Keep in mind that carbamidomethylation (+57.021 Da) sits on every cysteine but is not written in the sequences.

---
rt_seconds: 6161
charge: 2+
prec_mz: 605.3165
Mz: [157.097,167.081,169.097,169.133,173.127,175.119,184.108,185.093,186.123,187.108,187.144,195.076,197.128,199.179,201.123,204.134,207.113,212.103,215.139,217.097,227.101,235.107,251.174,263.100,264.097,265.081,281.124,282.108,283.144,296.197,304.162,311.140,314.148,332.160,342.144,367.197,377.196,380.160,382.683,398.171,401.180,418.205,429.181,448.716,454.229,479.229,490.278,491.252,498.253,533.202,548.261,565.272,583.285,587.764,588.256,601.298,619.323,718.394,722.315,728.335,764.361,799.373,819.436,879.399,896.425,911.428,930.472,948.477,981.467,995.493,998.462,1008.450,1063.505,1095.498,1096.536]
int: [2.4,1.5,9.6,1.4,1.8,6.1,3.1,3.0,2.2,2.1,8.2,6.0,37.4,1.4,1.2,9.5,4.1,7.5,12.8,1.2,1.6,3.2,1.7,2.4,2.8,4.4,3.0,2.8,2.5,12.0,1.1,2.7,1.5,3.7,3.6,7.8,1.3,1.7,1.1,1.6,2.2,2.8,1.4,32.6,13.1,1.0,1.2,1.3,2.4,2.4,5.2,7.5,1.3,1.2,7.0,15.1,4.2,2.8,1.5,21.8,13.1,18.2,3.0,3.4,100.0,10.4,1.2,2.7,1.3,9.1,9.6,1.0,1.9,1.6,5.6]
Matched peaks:
896.425	y7
197.128	b2-H2O
448.716	y7++
728.335	y5
799.373	y6
215.139	b2
296.197	b3-H2O
169.097	internal PA
995.493	y8
187.144	a2
565.272	y4
175.119	y1
1096.536	y9
207.113	internal AY-CO
332.160	internal PAY
879.399	y7-NH3
235.107	internal AY
418.205	y3
311.140	internal YF
283.144	internal YF-CO
498.253	y8++
401.180	y3-NH3
173.127	internal TV-CO
722.315	internal PAYFNE
201.123	internal TV
304.162	y2
479.229	internal PAYF
Sequences that fit:
1. ITVPAYFNER (0.99)
Modifications: none
Chemical formula: C56H84N14O16
Explained intensity: 64%
Cleavages seen: 9 of 9
Source protein: Chaperone protein DnaK (dnaK, O67118)
Location: 144-153
Species: Aquifex aeolicus
Neutral mass: 1208.618 Da
Order not shown by the fragments: none

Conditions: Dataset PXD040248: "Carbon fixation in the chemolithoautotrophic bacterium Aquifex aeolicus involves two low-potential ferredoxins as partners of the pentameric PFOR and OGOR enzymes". The specimen is from Aquifex aeolicus. Sample conditions: strain: VF5; material: cells; medium: SME mineral medium with thiosulfate under H2/CO2; time: late exponential phase; extract: total protein extract (5% SDS), S-Trap digestion. The enzyme used for digestion was trypsin. MS instrument: Q Exactive | fragmentation: HCD.